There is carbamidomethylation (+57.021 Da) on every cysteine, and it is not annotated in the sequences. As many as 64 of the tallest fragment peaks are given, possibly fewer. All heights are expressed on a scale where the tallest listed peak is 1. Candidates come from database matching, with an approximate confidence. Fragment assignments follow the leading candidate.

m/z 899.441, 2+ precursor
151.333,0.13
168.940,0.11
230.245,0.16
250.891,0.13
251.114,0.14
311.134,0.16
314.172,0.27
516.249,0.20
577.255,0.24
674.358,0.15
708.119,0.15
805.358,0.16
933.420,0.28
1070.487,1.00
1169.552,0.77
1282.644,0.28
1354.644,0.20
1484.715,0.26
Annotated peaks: 577.255 y4, 805.358 y6, 933.420 y7, 1070.487 y8, 1169.552 y9, 1282.644 y10, 1484.715 y12, 314.172 b3, 516.249 b5
Plausible peptides:
1. EAIMAIVHQLDNQCR, 99%
Mods: only the fixed ones | Formula: C74H124N24O24S2 | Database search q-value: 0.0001 | Observed mass: 1796.867 Da | Order not fixed by the main ion series: E1-I3, M4-A5, L10-D11, N12-R15

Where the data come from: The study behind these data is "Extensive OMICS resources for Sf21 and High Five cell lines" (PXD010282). The study's record names Spodoptera frugiperda and Trichoplusia ni. The peptides come from proteins digested with trypsin. These are deconvoluted peaks, so an ion of higher charge, the precursor included, can appear at its 1+ m/z.